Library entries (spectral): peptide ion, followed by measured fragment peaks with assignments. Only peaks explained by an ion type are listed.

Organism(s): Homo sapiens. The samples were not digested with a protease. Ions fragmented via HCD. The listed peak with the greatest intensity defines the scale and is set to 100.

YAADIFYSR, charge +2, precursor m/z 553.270
120.080	41 "imm. F"
136.076	100 "imm. Y"
175.119	14 "y1"
207.113	46 "a2"
235.109	22 "b2"
572.283	29 "y4"
685.370	24 "y5"
800.394	15 "y6"
871.432	78 "y7"
942.468	34 "y8"
Conf.: 0.99

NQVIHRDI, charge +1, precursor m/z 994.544
110.072	9 "imm. H"
223.154	2 "internal IH-CO"
243.109	30 "b2"
251.150	6 "internal IH"
294.168	3 "internal HR"
342.177	38 "b3"
350.219	3 "internal VIH"
403.232	14 "y3"
427.266	2 "a4"
455.262	12 "b4"
523.264	43 "y4-NH3"
540.290	15 "y4"
564.326	6 "a5"
575.297	2 "b5-NH3"
592.317	9 "b5"
636.349	16 "y5-NH3"
653.374	8 "y5"
720.431	3 "a6"
731.395	15 "b6-NH3"
748.419	19 "b6"
752.441	3 "y6"
846.422	9 "b7-NH3"
863.449	29 "b7"
880.496	4 "y7"
976.537	11 "prec-H2O"
977.516	100 "prec-NH3"
Conf.: 0.99

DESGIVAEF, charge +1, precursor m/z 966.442
166.085	8 "y1"
217.081	12 "a2"
245.077	46 "b2"
258.146	27 "internal SGI"
270.183	8 "internal GIV"
277.118	33 "y2-H2O"
300.158	8 "internal VAE"
332.111	14 "b3"
357.213	11 "internal SGIV"
371.119	100 "b4-H2O"
389.131	84 "b4"
474.219	65 "a5"
484.208	16 "b5-H2O"
502.217	56 "b5"
601.280	15 "b6"
672.326	9 "b7"
Conf.: 0.99

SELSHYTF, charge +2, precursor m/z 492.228
110.071	21 "imm. H"
120.081	52 "imm. F"
136.076	31 "imm. Y"
166.087	52 "y1"
189.087	100 "a2"
217.082	73 "b2"
267.136	15 "y2"
320.173	14 "internal LSH-H2O"
338.183	50 "internal LSH"
388.163	17 "internal SHY"
489.209	8 "internal SHYT"
501.247	21 "internal LSHY"
536.248	11 "b5-H2O"
554.256	14 "b5"
567.256	19 "y4"
654.288	12 "y5"
689.325	11 "a6"
717.322	14 "b6"
749.360	11 "y6-H2O"
767.371	23 "y6"
Conf.: 0.99

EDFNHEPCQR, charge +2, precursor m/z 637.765
110.072	13 "imm. H"
112.087	2 "imm. R-NH3"
120.081	13 "imm. F"
175.119	14 "y1"
217.080	2 "a2"
224.116	2 "internal NH-CO"
227.067	4 "b2-H2O"
245.076	17 "b2"
249.098	2 "internal HE-H2O"
252.110	5 "internal NH"
262.118	5 "internal FN"
267.110	6 "internal HE"
286.154	2 "y2-NH3"
303.177	4 "y2"
374.134	2 "b3-H2O"
381.154	2 "internal NHE"
385.174	22 "y6^2"
392.146	4 "b3"
399.179	2 "internal FNH"
406.189	4 "y3"
433.683	4 "y7-NH3^2"
442.195	12 "y7^2"
486.211	6 "y4-NH3"
503.240	100 "y4"
507.217	13 "y8-NH3^2"
515.730	19 "y8^2"
528.223	3 "internal FNHE"
573.244	9 "y9^2"
614.275	7 "y5-H2O"
615.252	13 "y5-NH3"
625.230	7 "b5-H2O"
626.225	4 "b5-NH3"
628.759	39 "prec-H2O^2"
629.256	46 "prec-NH3^2"
632.282	49 "y5"
643.244	12 "b5"
744.299	5 "a6"
752.313	2 "y6-NH3"
754.278	10 "b6-H2O"
769.343	40 "y6"
772.288	16 "b6"
866.366	2 "y7-NH3"
883.384	17 "y7"
954.351	2 "b8-H2O"
1030.458	5 "y8"
1100.418	2 "b9"
Conf.: 0.99